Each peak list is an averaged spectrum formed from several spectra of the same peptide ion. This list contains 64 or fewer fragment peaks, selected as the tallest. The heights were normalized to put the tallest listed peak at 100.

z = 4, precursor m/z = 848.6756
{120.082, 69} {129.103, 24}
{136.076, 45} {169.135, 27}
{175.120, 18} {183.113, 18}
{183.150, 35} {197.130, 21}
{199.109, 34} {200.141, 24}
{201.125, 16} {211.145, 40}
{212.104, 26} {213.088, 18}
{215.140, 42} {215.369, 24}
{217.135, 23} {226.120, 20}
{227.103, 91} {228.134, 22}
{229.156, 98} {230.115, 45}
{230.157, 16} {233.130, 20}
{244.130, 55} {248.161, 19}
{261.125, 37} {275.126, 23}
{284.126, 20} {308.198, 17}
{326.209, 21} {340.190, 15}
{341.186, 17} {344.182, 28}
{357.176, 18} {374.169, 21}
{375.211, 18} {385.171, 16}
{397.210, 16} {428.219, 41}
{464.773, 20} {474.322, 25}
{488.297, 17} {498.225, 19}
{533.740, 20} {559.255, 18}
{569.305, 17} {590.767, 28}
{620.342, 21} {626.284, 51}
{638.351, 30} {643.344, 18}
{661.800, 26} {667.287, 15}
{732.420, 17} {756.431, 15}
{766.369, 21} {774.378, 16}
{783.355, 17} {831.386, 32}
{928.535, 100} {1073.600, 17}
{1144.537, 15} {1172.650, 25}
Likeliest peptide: HHQTYVNN[Deamidated]ANAALEN[Deamidated]LPEFANLPVEELITK, long shot; else HHQTYVN[Deamidated]NANAALEN[Deamidated]LPEFANLPVEELITK, long shot; else HHQTYVNN[Deamidated]ANAALENLPEFAN[Deamidated]LPVEELITK, long shot; else HHQTYVN[Deamidated]NANAALENLPEFAN[Deamidated]LPVEELITK, long shot
The peaks do not settle the modification site.
Peak assignments, taking the likeliest candidate: 248.16 is y2; 474.32 is y4; 732.42 is y6; 928.54 is y8; 464.77 is y8++; 275.13 is b2; 667.29 is b5; 766.37 is b6; 498.23 is b8++; 533.74 is b9++; 590.77 is b10++; 626.28 is b11++; 661.80 is b12++; 129.10 is y1-H2O; 230.16 is y2-H2O; 229.16 is y4-NH3++; 385.17 is b3-H2O; 831.39 is b15-H2O++; 340.19 is internal-LPE; 374.17 is internal-PEF; 559.26 is internal-PEFAN; 120.08 is imm. F; 136.08 is imm. Y

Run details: Biological source: Escherichia coli. Fragment ions were generated by HCD.